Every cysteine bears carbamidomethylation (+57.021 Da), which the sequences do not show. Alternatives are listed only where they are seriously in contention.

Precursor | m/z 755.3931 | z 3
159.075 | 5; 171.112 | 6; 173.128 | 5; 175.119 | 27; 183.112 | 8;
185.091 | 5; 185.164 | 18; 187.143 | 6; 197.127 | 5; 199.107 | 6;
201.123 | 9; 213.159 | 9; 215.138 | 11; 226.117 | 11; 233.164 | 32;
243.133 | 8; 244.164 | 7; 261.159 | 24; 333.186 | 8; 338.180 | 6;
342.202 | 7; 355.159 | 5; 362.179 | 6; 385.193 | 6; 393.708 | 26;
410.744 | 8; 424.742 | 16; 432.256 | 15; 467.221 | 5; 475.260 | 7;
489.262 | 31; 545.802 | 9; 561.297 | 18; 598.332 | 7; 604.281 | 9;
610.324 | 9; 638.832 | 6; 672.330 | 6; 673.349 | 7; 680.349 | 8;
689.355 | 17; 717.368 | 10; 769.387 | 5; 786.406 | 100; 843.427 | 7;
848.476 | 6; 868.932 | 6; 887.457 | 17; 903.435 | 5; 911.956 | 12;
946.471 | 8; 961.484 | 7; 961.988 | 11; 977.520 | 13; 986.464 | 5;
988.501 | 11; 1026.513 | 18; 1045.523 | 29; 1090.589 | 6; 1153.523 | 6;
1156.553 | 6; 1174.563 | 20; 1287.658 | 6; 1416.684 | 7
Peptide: IFLHSLHELEGTTPQEVSAR, probability 99%
Mods: none
Formula: C100H158N28O32
Calculated monoisotopic mass: 2263.1597 Da
Precursor error: -1.0 ppm
Cleavages seen: 14 of 19
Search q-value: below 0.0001
Protein: Acetyl-coa carboxylase (ACC1, B7G7S4)
Position in protein: 1268-1287
Organism: Phaeodactylum tricornutum
Precursor neutral mass: 2263.157 Da
Peak identities: 175.12 y1 +R; 333.19 y3 +SA; 432.26 y4 +V; 561.30 y5 +E; 689.36 y6 +Q; 786.41 y7 +P; 393.71 y7(2+); 887.46 y8 +T; 988.50 y9 +T; 1045.52 y10 +G; 1174.56 y11 +E; 1287.66 y12 +L; 1416.68 y13 +E; 261.16 b2 +IF; 598.33 b5 +LHS; 848.48 b7 +LH; 424.74 b7(2+); 977.52 b8 +E; 489.26 b8(2+); 1090.59 b9 +L; 545.80 b9(2+); 610.32 b10(2+) +E; 638.83 b11(2+) +G; 672.33 y6-NH3; 769.39 y7-NH3; 385.19 y7-NH3(2+); 1156.55 y11-H2O; 868.93 y16-NH3(2+); 680.35 b12-H2O(2+); 843.43 b15-H2O(2+); 233.16 a2; 159.08 int. GT; 171.11 int. TP-CO; 173.13 int. SL-CO; 183.11 int. SL-H2O; 199.11 int. TP; 201.12 int. SL; 215.14 int. EL-CO; 226.12 int. PQ; 243.13 int. EL; 338.18 int. LHS; 355.16 int. PQE; 467.22 int. SLHE

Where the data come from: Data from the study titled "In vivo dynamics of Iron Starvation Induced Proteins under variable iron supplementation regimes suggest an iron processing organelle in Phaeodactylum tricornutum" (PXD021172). The sample was sourced from Phaeodactylum tricornutum. Proteolytic enzyme: trypsin. The instrument used was Q Exactive Plus.